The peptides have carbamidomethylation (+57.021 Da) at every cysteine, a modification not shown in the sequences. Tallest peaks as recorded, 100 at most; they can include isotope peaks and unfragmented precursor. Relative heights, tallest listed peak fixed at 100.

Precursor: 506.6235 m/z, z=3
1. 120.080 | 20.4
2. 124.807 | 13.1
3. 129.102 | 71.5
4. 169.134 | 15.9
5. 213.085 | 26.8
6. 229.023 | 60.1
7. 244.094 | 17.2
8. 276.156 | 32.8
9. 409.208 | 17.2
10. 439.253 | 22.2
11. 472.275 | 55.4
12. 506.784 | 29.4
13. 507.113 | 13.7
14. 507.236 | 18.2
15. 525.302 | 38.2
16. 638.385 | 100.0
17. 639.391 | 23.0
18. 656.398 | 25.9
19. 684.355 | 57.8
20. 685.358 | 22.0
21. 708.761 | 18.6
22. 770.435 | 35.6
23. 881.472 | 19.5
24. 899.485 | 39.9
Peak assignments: 638.385 = b_6 | 684.355 = y_6 | 472.275 = y_4 | 525.302 = b_5 | 276.156 = y_2 | 213.085 = int. PD | 639.391 = b_6 isotope | 439.253 = int. PLDI | 685.358 = y_6 isotope | 409.208 = int. PVPD
Candidate: KAPLDIPVPDPVKE (prob. 90%)
Mods: none; Precursor error: -0.9 ppm; Backbone bonds with an ion: 5 of 13; From protein: Proteasome activator complex subunit 1 (PSME1, Q06323); Residues: 58-71; Species: Homo sapiens; Precursor neutral mass: 1516.849 Da

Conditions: The material is from Homo sapiens. Conditions of this sample: material: frontal cortex; clinical group: Alzheimer's disease. The digestion used Lys-N. Spectra were recorded on Orbitrap Eclipse using HCD fragmentation.